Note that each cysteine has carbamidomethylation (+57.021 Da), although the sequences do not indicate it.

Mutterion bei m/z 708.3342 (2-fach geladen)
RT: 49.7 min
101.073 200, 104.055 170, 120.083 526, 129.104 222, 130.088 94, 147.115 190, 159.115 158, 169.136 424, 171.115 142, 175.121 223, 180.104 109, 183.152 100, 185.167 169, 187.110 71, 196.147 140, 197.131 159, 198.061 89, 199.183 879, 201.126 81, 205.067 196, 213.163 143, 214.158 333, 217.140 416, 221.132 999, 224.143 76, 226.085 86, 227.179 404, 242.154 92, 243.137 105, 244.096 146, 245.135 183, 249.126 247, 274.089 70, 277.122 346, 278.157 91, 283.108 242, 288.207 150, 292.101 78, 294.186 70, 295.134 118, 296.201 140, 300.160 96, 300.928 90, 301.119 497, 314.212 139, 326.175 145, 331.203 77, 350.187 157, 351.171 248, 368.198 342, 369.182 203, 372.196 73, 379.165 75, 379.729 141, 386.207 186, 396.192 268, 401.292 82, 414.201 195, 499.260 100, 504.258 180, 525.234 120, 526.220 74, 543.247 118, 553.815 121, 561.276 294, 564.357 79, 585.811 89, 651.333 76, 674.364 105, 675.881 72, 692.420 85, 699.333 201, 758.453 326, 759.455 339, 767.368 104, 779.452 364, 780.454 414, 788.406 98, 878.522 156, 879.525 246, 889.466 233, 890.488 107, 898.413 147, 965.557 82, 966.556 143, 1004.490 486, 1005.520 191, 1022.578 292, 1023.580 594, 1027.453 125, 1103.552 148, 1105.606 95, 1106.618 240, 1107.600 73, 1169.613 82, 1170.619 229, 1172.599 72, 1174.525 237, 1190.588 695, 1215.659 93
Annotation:
* 120.083 = imm F
* 214.158 = a2
* 1174.525 = y9
* 129.104 = y1-H2O
* 699.333 = parent-H2O^2
* 101.073 = a1
* 147.115 = y1
* 104.055 = imm M
* 898.413 = y7
* 1027.453 = y8
* 767.368 = y6
* 130.088 = y1-NH3
* 242.154 = b2
* 224.143 = b2-H2O
* 372.196 = b3-NH3
* 294.186 = y2
Best match: QIFEMNEETFK
P(correct): 90%
Also possible: none found
PTMs: none | Mass error: +7.0 ppm | Bond coverage: 6 of 10 | Protein: Z1 domain-containing protein (MX635_10170, A0AAW8RBB1) | Residues: 38-48 | Residues the ladder does not order: Q1-I2, N6-T9
Further peaks fit a co-eluting peptide: LLSVDTNLGPEMK/2 at m/z 708.88, with b2 227.179, y2 278.157, b3 314.212, y4 504.258, y5 561.276, y6 674.364, y7 788.406, y9 1004.490, y10 1103.552, y11 1190.588

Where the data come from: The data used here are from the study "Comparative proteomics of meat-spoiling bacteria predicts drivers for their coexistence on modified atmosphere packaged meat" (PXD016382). Recorded for this sample: material: bacterial cells; medium: meat simulation medium; time: exponential growth phase. The proteins were cleaved with trypsin. Instrument = Q Exactive HF-X; fragmentation = HCD.